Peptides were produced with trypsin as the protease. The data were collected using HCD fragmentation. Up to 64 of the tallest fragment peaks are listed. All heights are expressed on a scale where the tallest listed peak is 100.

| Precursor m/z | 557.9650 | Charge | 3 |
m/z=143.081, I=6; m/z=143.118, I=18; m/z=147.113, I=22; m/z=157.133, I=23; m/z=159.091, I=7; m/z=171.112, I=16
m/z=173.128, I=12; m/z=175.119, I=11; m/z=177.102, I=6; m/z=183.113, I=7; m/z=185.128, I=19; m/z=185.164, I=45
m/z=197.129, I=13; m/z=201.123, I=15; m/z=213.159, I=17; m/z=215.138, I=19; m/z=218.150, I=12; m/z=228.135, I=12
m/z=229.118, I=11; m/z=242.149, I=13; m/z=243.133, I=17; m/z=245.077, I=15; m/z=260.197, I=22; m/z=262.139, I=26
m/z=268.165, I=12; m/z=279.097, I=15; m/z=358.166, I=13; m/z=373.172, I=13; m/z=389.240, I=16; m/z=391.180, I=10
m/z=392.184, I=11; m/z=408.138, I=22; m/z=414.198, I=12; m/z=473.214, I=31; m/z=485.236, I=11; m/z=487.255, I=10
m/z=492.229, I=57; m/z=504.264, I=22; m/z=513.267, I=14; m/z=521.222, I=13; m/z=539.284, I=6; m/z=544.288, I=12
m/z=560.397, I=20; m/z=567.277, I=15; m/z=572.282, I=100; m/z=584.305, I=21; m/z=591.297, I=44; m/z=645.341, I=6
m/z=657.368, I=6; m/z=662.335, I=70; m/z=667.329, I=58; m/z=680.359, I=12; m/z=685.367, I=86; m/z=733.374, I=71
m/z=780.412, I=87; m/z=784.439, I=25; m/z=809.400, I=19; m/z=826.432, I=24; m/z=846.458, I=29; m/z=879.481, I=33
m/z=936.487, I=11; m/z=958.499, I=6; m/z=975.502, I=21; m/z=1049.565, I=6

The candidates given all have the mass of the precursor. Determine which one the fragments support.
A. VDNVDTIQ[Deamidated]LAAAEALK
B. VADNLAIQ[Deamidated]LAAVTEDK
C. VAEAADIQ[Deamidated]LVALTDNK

(B)
b and y ions matched in the spectrum: 2 for A, 13 for B and 2 for C.

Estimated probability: 0.99
Assigned peaks:
ion	m/z
internal AA	143.081
a2	143.118
y1	147.113
internal LA-CO	157.133
b2	171.112
internal VT-CO	173.128
internal VT-H2O	183.113
internal LA	185.128
internal VT	201.123
internal IQ[Deamidated]-CO	215.138
internal NL	228.135
internal AAV	242.149
internal IQ[Deamidated]	243.133
internal ED	245.077
y2	262.139
y3-H2O	373.172
y3	391.180
internal ADNL	414.198
y4	492.229
b5	513.267
b6-NH3	567.277
b6	584.305
y5	591.297
y6	662.335
b7-NH3	680.359
y13-NH3²⁺	685.367
y7	733.374
b8-NH3	809.400
b8	826.432
y8	846.458
y9	975.502